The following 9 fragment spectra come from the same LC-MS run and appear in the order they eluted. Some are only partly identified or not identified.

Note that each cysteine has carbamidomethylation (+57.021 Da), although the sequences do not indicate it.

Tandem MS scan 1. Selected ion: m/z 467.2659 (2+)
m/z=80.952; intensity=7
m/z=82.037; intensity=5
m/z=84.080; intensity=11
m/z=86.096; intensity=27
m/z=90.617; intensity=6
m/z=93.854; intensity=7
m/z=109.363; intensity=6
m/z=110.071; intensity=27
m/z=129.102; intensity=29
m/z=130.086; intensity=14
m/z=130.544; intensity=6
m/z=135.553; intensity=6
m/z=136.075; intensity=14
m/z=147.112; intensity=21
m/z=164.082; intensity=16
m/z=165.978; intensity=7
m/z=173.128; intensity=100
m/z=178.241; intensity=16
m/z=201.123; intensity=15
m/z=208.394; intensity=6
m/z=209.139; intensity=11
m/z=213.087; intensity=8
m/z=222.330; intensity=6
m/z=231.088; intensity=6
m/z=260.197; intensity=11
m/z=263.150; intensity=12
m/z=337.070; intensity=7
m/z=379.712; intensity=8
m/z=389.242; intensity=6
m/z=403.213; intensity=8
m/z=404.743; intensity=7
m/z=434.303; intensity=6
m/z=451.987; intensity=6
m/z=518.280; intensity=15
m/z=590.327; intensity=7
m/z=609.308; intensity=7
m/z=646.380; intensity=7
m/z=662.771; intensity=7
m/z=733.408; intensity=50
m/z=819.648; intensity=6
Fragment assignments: 84.08 -> imm(K-NH3), 86.10 -> imm(L/I), 129.10 -> y_1-H2O, 130.09 -> y_1-NH3, 147.11 -> y_1, 173.13 -> a_2, 201.12 -> b_2, 260.20 -> y_2, 389.24 -> y_3, 518.28 -> y_4, 646.38 -> y_5, 733.41 -> y_6
Proposed sequence: SLSKEELK
Confidence: high
Mods: none
Elemental formula: C40H72N10O15
Measured neutral mass: 932.517 Da

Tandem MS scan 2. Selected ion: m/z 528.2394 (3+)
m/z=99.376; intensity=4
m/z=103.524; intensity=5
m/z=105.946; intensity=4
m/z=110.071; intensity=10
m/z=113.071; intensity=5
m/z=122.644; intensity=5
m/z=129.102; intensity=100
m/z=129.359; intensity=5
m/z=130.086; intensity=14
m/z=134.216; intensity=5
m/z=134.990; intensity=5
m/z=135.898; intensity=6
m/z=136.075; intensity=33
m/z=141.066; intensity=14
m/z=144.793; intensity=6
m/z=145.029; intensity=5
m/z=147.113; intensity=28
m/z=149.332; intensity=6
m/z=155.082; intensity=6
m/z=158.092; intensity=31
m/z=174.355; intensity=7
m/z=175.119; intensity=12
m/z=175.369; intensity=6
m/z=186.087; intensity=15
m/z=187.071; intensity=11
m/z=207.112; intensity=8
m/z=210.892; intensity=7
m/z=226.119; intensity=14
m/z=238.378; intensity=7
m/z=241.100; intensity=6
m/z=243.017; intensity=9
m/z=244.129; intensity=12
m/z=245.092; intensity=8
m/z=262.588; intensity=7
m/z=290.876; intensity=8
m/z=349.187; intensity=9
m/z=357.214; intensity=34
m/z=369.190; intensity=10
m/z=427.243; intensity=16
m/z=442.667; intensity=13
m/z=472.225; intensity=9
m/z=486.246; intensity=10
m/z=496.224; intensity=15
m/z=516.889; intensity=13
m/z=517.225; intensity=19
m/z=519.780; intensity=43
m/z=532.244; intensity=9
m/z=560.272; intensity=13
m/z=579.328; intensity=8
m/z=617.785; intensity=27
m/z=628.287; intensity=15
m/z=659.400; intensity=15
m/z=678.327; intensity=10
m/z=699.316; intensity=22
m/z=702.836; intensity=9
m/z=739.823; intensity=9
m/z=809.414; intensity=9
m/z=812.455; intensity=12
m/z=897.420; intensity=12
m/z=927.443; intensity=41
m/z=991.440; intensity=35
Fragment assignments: 129.10 -> y_1-H2O, 130.09 -> y_1-NH3, 136.08 -> imm(Y), 147.11 -> y_1, 158.09 -> a_2, 186.09 -> b_2, 496.22 -> y_9²⁺, 560.27 -> y_10²⁺, 617.79 -> y_11²⁺, 699.32 -> y_12²⁺, 927.44 -> y_9-CH4SO, 991.44 -> y_9
Proposed sequence: NAYDKPEM[+15.9949]GEEGVK
Confidence: high
Mods: oxidation on M8
Elemental formula: C66H103N17O26S
Measured neutral mass: 1581.696 Da

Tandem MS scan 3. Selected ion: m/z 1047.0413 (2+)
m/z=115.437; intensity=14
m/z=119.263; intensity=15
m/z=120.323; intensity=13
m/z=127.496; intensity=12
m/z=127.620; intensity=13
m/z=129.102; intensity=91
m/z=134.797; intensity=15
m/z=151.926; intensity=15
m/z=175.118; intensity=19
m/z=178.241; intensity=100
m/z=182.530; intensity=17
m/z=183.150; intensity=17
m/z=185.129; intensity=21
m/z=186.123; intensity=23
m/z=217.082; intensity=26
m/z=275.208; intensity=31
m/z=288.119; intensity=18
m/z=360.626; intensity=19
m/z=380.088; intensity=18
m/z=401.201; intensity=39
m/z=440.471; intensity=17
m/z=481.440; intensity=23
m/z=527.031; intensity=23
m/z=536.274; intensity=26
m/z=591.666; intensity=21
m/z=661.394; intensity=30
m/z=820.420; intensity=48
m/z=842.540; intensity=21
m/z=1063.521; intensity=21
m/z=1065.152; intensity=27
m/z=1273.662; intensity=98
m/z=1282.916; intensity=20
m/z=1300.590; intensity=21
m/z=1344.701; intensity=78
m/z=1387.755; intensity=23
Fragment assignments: 129.10 -> y_1-H2O, 185.13 -> b_2, 275.21 -> y_2, 288.12 -> int. SEA, 401.20 -> b_4, 661.39 -> y_6, 820.42 -> b_8, 1063.52 -> y_10, 1273.66 -> y_12, 1344.70 -> y_13
Proposed sequence: AIDTYGKAPISEADATDVKK
Confidence: high
Mods: none
Elemental formula: C91H149N23O33
Measured neutral mass: 2092.068 Da

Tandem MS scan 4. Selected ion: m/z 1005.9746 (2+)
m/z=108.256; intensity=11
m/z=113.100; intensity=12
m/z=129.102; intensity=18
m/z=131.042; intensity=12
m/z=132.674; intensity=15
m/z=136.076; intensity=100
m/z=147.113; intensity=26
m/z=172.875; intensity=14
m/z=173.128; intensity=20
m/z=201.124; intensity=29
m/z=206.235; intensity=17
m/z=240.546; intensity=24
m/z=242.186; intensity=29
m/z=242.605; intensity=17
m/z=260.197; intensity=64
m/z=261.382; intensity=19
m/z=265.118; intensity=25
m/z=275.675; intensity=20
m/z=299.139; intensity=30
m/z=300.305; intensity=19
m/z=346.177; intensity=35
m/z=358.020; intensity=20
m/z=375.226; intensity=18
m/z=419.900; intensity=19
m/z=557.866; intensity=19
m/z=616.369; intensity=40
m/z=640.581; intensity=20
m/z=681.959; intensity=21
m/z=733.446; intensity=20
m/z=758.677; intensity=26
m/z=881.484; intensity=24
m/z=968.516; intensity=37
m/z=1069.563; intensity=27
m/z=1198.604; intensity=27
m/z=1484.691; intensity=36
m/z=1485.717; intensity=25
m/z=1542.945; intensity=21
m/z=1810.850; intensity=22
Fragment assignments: 129.10 -> y_1-H2O, 136.08 -> imm(Y), 147.11 -> y_1, 173.13 -> a_2, 201.12 -> b_2, 242.19 -> y_2-H2O, 260.20 -> y_2, 265.12 -> int. TY, 346.18 -> b_3-H2O, 375.23 -> y_3, 616.37 -> y_6, 881.48 -> y_9, 968.52 -> y_10, 1069.56 -> y_11, 1198.60 -> y_12, 1484.69 -> y_15
Proposed sequence: VTYYGDNETSGHAAGLDLK
Confidence: very high
Mods: none
Elemental formula: C87H131N23O32
Measured neutral mass: 2009.935 Da

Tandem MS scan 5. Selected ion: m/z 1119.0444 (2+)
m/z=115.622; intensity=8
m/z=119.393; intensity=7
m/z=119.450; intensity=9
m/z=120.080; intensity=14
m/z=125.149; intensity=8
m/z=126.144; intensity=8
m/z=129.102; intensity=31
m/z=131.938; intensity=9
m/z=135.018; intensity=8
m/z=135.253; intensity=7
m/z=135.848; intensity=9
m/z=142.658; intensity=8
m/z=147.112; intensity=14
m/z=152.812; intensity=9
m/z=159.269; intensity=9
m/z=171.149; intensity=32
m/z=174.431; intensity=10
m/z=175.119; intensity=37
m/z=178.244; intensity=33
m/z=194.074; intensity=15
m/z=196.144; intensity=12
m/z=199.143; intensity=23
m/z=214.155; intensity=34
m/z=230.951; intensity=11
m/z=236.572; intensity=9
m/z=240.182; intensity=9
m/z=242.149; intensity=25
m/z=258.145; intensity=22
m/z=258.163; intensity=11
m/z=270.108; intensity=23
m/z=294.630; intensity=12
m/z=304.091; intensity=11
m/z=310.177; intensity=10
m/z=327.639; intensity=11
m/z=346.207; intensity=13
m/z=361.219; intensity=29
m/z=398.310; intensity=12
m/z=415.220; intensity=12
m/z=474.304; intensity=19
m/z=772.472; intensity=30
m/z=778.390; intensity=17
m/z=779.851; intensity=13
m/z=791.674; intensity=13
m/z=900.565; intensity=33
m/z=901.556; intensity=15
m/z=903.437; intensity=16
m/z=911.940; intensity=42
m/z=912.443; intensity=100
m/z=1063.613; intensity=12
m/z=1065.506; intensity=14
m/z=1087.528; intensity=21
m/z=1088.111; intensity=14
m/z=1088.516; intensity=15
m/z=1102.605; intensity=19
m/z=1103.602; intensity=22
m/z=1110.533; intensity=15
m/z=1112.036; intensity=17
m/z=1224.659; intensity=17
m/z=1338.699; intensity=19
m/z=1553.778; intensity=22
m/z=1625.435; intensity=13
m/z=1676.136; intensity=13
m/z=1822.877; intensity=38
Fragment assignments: 171.15 -> a_2, 175.12 -> y_1, 199.14 -> b_2, 270.11 -> int. DPG, 361.22 -> y_3, 415.22 -> b_4, 474.30 -> y_4, 772.47 -> y_7, 900.57 -> y_8, 903.44 -> y_16-NH3²⁺, 911.94 -> y_16²⁺, 1063.61 -> y_9, 1110.53 -> precursor-NH3²⁺, 1553.78 -> y_13, 1822.88 -> y_16
Proposed sequence: VVTDPGDSENCYKGQILSVR
Confidence: high
Mods: only the fixed ones
Elemental formula: C94H153N27O34S
Protein match: DNA-directed RNA polymerase subunit beta' (rpoC, A0A2G9IHY2)
Measured neutral mass: 2236.074 Da

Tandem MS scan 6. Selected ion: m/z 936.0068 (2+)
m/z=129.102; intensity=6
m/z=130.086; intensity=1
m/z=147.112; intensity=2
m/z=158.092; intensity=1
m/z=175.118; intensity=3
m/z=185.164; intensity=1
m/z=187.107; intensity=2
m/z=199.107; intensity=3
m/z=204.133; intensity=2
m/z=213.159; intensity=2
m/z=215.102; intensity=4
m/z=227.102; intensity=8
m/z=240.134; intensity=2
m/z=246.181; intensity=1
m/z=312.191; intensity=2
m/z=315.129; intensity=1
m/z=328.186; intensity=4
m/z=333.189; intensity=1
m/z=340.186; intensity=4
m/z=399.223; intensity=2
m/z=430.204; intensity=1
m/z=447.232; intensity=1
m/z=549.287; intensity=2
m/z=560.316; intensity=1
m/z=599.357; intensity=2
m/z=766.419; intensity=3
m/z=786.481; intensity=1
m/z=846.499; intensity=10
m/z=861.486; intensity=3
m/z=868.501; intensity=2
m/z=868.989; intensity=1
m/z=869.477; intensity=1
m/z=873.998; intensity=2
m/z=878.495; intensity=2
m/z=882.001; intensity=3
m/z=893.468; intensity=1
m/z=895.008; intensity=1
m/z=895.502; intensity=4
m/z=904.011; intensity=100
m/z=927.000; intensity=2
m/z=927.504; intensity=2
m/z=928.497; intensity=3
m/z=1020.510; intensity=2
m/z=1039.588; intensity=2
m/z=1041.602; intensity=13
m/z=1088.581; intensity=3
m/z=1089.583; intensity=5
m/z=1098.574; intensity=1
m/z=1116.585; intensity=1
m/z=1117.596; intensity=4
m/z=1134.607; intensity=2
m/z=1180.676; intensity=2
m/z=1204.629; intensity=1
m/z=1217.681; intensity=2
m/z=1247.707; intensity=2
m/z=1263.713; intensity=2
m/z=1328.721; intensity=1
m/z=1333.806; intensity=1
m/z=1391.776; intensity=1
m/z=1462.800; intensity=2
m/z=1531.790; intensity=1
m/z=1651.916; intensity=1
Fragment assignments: 158.09 -> y_1-NH3, 175.12 -> y_1, 187.11 -> a_2, 215.10 -> b_2, 328.19 -> b_3, 333.19 -> y_3, 399.22 -> b_4, 430.20 -> y_4-NH3, 447.23 -> y_4, 560.32 -> y_5, 599.36 -> y_11²⁺, 766.42 -> b_7-CH4SO, 786.48 -> y_7, 846.50 -> y_16-CH4SO²⁺, 878.50 -> y_16²⁺, 904.01 -> precursor-CH4SO²⁺, 927.00 -> precursor-H2O²⁺, 927.50 -> precursor-NH3²⁺, 1041.60 -> y_10, 1180.68 -> y_11-NH3, 1247.71 -> b_12-CH4SO
Proposed sequence: DVLAQM[+15.9949]RPGTILINTGR
Confidence: high
Mods: oxidation on M6
Elemental formula: C79H139N25O25S
Measured neutral mass: 1869.999 Da

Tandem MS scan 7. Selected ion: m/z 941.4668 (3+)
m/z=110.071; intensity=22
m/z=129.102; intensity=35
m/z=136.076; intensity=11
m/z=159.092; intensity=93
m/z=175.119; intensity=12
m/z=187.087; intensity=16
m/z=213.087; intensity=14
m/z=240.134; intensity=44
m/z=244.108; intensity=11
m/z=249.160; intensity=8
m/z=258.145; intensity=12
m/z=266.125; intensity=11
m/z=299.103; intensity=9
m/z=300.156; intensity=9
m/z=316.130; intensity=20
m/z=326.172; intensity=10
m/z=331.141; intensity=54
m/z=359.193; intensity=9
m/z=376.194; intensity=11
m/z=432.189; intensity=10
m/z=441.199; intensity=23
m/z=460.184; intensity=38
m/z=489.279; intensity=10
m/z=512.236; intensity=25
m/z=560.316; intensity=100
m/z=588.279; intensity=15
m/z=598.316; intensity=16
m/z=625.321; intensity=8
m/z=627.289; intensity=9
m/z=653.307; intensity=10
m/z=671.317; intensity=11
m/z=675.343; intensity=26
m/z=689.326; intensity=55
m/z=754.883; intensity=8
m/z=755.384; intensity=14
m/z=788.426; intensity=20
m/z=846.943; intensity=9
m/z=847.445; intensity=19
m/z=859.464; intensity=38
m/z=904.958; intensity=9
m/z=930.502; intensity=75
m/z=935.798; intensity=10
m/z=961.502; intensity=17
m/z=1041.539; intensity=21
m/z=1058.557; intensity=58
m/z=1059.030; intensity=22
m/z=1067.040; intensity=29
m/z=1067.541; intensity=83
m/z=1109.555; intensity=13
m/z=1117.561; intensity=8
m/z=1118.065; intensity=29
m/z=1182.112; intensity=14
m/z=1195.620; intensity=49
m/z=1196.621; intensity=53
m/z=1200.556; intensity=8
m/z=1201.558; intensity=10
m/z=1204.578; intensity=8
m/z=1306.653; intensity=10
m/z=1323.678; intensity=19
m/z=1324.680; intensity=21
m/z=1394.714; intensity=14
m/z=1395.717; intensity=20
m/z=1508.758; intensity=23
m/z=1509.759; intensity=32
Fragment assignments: 110.07 -> imm(H), 159.09 -> imm(W), 175.12 -> y_1, 213.09 -> int. PD, 240.13 -> int. EK-H2O, 244.11 -> int. GW, 258.15 -> int. EK, 266.13 -> int. QH, 300.16 -> int. LDA, 316.13 -> int. WE, 326.17 -> int. PDL, 331.14 -> b_3, 359.19 -> int. EKT, 376.19 -> y_3, 432.19 -> a_4, 441.20 -> int. PDLD, 460.18 -> b_4, 489.28 -> y_4, 512.24 -> int. PDLDA, 560.32 -> y_5, 588.28 -> b_5, 598.32 -> y_11²⁺, 625.32 -> int. PDLDAI, 671.32 -> b_6-H2O, 675.34 -> y_6, 689.33 -> b_6, 754.88 -> y_14²⁺, 755.38 -> y_14²⁺ M+1, 788.43 -> y_7, 846.94 -> y_16²⁺, 847.45 -> y_16²⁺ M+1, 859.46 -> y_8, 930.50 -> y_9, 1041.54 -> y_10-NH3, 1058.56 -> y_10, 1067.04 -> y_20²⁺, 1067.54 -> y_20²⁺ M+1, 1117.56 -> y_21²⁺, 1118.07 -> y_21²⁺ M+1, 1195.62 -> y_11, 1196.62 -> y_11 M+1, 1200.56 -> b_11, 1201.56 -> b_11 M+1, 1306.65 -> y_12-NH3, 1323.68 -> y_12, 1324.68 -> y_12 M+1, 1394.71 -> y_13, 1395.72 -> y_13 M+1, 1508.76 -> y_14, 1509.76 -> y_14 M+1
Proposed sequence: SGWEKTPDLDAINAQHQAALDALNSR isolated at M+1
Confidence: high
Mods: none
Elemental formula: C120H189N37O42
Measured neutral mass: 2821.379 Da (M+1 peak)

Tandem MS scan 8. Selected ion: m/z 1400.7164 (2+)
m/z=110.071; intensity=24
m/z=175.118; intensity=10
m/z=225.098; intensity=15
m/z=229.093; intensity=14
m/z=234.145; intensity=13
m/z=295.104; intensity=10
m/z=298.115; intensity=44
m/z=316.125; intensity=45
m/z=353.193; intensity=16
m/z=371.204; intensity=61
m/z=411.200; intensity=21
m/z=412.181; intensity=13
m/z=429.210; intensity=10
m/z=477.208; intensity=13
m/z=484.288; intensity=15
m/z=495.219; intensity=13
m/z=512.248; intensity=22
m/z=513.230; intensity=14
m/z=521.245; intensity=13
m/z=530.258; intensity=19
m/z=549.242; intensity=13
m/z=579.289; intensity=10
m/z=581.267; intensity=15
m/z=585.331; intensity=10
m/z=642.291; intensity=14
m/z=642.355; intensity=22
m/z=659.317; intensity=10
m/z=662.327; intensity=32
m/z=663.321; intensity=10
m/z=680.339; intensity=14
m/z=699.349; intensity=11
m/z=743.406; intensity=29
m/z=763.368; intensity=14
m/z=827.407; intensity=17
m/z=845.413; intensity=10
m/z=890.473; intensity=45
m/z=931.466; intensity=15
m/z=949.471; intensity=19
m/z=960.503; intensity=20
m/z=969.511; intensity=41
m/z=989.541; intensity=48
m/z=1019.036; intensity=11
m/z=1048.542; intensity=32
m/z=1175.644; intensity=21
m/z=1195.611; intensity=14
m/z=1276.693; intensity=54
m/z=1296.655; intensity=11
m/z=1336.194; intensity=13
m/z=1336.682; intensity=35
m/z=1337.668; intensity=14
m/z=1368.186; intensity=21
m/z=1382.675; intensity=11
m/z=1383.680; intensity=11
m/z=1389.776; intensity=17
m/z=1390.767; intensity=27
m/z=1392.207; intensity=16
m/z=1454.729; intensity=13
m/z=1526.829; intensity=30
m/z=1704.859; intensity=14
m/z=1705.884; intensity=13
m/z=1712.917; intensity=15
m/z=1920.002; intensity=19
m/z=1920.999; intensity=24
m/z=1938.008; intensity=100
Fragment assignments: 110.07 -> imm(H), 225.10 -> int. HS, 229.09 -> b_3, 234.15 -> y_2, 298.12 -> b_4-H2O, 316.13 -> b_4, 353.19 -> y_3-H2O, 371.20 -> y_3, 411.20 -> b_5-H2O, 412.18 -> b_5-NH3, 429.21 -> b_5, 484.29 -> y_4, 512.25 -> b_6-H2O, 513.23 -> b_6-NH3, 530.26 -> b_6, 549.24 -> int. PEGQH, 585.33 -> y_5, 642.36 -> y_6, 659.32 -> b_7-H2O, 662.33 -> int. PEGQHI, 743.41 -> y_7, 845.41 -> b_9-H2O, 890.47 -> y_8, 960.50 -> y_18-H2O²⁺, 969.51 -> y_18²⁺, 989.54 -> y_9, 1019.04 -> y_19²⁺, 1175.64 -> y_11, 1276.69 -> y_12, 1389.78 -> y_13, 1390.77 -> y_13 M+1, 1392.21 -> precursor-NH3²⁺, 1526.83 -> y_14, 1920.00 -> y_18-H2O, 1921.00 -> y_18-H2O M+1, 1938.01 -> y_18
Proposed sequence: NGGSITFSVPEGQHITSVVFTGTLHSK
Confidence: very high
Mods: none
Elemental formula: C124H194N34O40
Measured neutral mass: 2799.418 Da

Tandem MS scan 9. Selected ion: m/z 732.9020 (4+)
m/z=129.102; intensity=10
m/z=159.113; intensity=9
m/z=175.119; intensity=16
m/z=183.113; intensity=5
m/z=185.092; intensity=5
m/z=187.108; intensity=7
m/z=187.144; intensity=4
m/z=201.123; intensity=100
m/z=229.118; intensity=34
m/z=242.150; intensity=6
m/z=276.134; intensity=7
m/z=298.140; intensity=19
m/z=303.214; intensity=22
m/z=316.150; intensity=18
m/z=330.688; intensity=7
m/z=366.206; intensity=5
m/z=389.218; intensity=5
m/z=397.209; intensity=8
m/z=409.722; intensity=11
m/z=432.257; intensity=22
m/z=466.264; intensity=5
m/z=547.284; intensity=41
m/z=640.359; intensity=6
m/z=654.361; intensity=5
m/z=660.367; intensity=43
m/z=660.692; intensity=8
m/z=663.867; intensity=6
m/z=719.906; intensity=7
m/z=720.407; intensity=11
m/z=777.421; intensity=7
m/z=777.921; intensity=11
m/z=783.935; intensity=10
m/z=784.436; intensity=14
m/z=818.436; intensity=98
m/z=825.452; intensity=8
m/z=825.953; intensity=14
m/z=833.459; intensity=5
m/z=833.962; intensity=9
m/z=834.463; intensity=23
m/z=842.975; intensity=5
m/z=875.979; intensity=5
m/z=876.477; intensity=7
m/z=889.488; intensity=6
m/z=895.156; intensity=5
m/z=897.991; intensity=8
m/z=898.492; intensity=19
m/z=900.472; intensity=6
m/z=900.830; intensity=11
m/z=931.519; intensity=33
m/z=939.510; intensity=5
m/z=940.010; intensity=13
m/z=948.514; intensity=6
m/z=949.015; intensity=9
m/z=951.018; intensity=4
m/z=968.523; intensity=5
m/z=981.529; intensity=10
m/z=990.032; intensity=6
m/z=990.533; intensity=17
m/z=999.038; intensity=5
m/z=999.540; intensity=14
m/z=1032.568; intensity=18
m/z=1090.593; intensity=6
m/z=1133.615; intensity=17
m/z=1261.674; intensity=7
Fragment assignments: 175.12 -> y_1, 201.12 -> a_2, 229.12 -> b_2, 466.26 -> y_8²⁺, 720.41 -> b_13²⁺, 784.44 -> b_14²⁺, 825.95 -> b_15-H2O²⁺, 875.98 -> b_16-NH3²⁺, 876.48 -> b_16-NH3²⁺ M+1, 900.83 -> y_24³⁺, 931.52 -> y_8, 940.01 -> b_17-H2O²⁺, 949.02 -> b_17²⁺, 990.53 -> b_18-H2O²⁺, 999.54 -> b_18²⁺, 1032.57 -> y_9
Proposed sequence: EVIELAKQKGEITQTVETENIISSIR
Confidence: low
Measured neutral mass: 2927.579 Da

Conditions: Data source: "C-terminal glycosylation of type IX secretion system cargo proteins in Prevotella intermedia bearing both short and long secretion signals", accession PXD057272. Source organism: Prevotella intermedia ATCC 25611 = DSM 20706. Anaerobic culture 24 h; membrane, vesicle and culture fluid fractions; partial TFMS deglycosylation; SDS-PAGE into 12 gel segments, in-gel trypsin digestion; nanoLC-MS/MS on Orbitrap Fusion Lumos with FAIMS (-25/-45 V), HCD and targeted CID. Enzyme: trypsin. Spectrometer: Orbitrap Fusion Lumos.